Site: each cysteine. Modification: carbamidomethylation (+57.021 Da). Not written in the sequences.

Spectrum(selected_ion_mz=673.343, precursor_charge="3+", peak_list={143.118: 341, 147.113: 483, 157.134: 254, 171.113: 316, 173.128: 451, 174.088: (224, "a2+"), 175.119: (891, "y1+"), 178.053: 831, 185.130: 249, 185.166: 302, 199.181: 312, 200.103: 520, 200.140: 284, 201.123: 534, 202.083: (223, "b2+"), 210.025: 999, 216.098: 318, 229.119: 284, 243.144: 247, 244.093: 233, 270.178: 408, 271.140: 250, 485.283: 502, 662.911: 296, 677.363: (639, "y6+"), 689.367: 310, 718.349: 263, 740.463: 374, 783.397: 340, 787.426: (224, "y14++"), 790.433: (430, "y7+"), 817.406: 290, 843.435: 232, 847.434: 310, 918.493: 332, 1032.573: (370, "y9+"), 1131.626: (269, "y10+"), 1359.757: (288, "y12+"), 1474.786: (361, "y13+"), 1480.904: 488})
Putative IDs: {"NSDQVDLDVNKLTNVTSR": 0.99}
Modifications: none | Calculated mass: 2017.0076 Da | Matched intensity: 26% | Cleavages seen: 9 of 17 | Organism: Saccharomyces cerevisiae

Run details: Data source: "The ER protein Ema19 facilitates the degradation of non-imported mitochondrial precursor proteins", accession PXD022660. The study covers Chlamydomonas reinhardtii and Saccharomyces cerevisiae. Sample details: material: cell lysate; medium: full medium with 2% glucose; extract: GFP-Trap co-immunoprecipitation, on-bead tryptic digest. Digested with trypsin. What were the spectra measured on? Q Exactive HF. The peak lists were processed by MaxQuant, which moves fragments of known charge to their 1+ m/z.